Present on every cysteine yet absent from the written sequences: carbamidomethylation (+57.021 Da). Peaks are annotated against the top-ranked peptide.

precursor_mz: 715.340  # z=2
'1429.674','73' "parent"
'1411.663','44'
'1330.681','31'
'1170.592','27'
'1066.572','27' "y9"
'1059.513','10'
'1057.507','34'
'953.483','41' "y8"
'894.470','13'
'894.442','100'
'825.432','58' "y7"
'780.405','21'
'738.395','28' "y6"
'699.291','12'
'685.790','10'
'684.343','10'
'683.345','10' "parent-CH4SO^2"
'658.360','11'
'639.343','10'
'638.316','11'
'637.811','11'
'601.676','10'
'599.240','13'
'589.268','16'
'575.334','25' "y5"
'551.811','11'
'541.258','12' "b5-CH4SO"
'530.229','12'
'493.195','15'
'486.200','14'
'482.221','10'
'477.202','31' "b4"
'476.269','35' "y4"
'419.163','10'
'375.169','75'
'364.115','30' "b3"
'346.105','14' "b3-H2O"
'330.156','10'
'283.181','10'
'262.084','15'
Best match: M[Oxidation]SELQSYVDTLK
Posterior probability: 99%
PTMs: oxidation on M1
Elemental formula: C61H100N14O23S
Explained intensity: 40%
Protein: Centromere protein F (CENPF, A0AAA9SYD6)
Residues: 1474-1485
Species: Bos taurus
Precursor neutral mass: 1428.665 Da
Residues the ladder does not order: M1-E3, D9-K12
Looks chimeric with: M[Oxidation]NIYGGFQQMVK, charge 2, m/z 716.34; its peaks: b2 262.084, b3 375.169, y6 780.405, y8 894.442, y9 1057.507, y10 1170.592

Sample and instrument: The biological material was derived from Bos taurus. Conditions of this sample: material: pool of 4 embryos; time: 4-6 cell stage. Proteins were cut into peptides with trypsin. Instrument for these spectra: timsTOF.